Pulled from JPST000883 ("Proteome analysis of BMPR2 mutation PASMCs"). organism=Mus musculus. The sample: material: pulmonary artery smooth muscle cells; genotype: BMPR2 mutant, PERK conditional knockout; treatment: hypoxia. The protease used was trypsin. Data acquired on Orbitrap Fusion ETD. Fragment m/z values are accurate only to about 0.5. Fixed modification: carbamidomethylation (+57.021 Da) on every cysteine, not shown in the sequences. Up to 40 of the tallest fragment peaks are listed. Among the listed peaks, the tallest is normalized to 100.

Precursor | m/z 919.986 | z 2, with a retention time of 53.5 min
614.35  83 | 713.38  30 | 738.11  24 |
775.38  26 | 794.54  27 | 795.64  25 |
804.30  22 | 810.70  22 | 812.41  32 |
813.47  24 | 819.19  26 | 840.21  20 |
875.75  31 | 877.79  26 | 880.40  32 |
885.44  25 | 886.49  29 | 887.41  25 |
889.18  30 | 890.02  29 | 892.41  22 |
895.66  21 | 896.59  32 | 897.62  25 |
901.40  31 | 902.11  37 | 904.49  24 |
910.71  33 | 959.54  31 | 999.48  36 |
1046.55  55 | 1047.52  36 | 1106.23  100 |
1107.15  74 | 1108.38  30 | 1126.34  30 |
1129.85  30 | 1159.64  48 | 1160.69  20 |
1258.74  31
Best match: SDQSYVISFVVPNQKK
Conf.: 99%
Calculated mass: 1837.9574 Da | Bond coverage: 8 of 15 | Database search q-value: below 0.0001 | From protein: Long-chain-fatty-acid--CoA ligase 4 (Acsl4, Q9QUJ7) | Protein positions: 607-622
Marked peaks: 614.35 is y5, 1046.55 is y9, 1159.64 is y10, 1047.52 is y9+i, 910.71 is prec-H2O^2, 880.40 is b8, 812.41 is y7, 1258.74 is y11, 959.54 is y8, 713.38 is y6, 794.54 is y7-H2O, 775.38 is b7-H2O, 819.19 is y14^2, 1160.69 is y10+i